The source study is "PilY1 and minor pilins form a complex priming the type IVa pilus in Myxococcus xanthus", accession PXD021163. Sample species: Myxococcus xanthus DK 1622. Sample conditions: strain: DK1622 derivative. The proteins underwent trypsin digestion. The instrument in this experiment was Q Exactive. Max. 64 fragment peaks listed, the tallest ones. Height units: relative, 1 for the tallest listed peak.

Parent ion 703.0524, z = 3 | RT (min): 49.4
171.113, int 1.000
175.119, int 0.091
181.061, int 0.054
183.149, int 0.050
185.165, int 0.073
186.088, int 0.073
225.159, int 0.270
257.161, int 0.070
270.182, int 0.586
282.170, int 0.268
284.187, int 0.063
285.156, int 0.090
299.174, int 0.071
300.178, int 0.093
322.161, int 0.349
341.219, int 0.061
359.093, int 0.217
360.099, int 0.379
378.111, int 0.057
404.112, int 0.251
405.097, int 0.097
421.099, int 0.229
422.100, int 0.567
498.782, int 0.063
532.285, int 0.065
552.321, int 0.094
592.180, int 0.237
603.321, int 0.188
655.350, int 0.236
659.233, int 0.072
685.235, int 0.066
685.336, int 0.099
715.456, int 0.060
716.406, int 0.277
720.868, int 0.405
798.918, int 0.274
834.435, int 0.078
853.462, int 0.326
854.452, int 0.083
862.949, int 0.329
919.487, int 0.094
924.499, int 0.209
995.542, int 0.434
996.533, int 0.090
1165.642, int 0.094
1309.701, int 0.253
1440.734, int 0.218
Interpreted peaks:
mz,ion
175.119,y1 +R
532.285,y5
603.321,y6 +A
716.406,y7 +L
853.462,y8 +H
924.499,y9 +A
995.542,y10 +A
1165.642,y12 +GI
1309.701,y14 +GS
655.350,y14++
1440.734,y15 +M
720.868,y15++
798.918,y17++ +GV
834.435,y18++ +A
862.949,y19++ +G
919.487,y20++ +L
171.113,b2 +VA
270.182,b3 +V
257.161,y2-NH3
186.088,internal AN
285.156,internal GAGV
299.174,internal LAN
341.219,internal AVLG
First choice: VAVLGAGVMGSGIAAHLANSGVR [secure]
PTMs: none
Calculated monoisotopic mass: 2106.1368 Da
Matched intensity: 59%
Source protein: 3-hydroxyacyl-CoA dehydrogenase (MXAN_5136, Q1D233)
Position in protein: 8-30
Protein's organism: Myxococcus xanthus
Observed mass: 2106.135 Da
Order taken from the database: V1-A2, G7-V8, G10-S11, G12-I13, N19-V22